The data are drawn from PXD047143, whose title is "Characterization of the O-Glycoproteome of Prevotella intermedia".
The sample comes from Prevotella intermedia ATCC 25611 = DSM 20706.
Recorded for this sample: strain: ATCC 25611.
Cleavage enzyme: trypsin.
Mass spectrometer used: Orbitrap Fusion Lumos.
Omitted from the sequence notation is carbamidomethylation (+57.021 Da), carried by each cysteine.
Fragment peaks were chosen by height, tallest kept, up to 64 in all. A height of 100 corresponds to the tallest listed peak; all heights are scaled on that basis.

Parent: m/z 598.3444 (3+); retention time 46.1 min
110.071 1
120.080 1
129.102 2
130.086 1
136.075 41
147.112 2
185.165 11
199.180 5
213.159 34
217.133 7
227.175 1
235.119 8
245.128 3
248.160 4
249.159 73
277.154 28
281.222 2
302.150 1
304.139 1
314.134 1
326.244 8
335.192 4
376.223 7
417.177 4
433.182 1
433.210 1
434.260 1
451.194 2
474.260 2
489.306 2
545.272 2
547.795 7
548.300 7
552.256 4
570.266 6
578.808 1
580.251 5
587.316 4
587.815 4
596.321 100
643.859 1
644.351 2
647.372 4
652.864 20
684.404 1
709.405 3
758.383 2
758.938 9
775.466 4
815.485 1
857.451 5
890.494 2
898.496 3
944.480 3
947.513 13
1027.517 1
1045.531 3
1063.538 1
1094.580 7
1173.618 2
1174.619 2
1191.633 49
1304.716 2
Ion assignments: 147.112 = y1; 248.160 = y2; 335.192 = y3; 434.260 = y4; 548.300 = y5; 647.372 = y6; 775.466 = y7; 890.494 = y8; 947.513 = y9; 474.260 = y9^2; 1094.580 = y10; 547.795 = y10^2; 1191.633 = y11; 596.321 = y11^2; 1304.716 = y12; 652.864 = y12^2; 709.405 = y13^2; 758.938 = y14^2; 815.485 = y15^2; 277.154 = b2; 376.223 = b3; 489.306 = b4; 129.102 = y1-H2O; 130.086 = y1-NH3; 1173.618 = y11-H2O; 1174.619 = y11-NH3; 587.316 = y11-H2O^2; 643.859 = y12-H2O^2; 644.351 = y12-NH3^2; 249.159 = a2; 185.165 = internal IV-CO; 199.180 = internal LI-CO; 213.159 = internal IV; 217.133 = internal PF-CO; 227.175 = internal LI; 245.128 = internal PF; 302.150 = internal PFG; 326.244 = internal IVL; 417.177 = internal PFGD; 545.272 = internal PFGDK; 120.080 = imm. F; 136.075 = imm. Y; 587.815 = y11-H2O^2 iso1
Top hit: YIVLIPFGDKVNVSTK (99%)
Modified residues: none
Calculated monoisotopic mass: 1792.0135 Da
Precursor error: -1.2 ppm
Backbone bonds with an ion: 15 of 15
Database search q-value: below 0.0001
Order taken from the database: none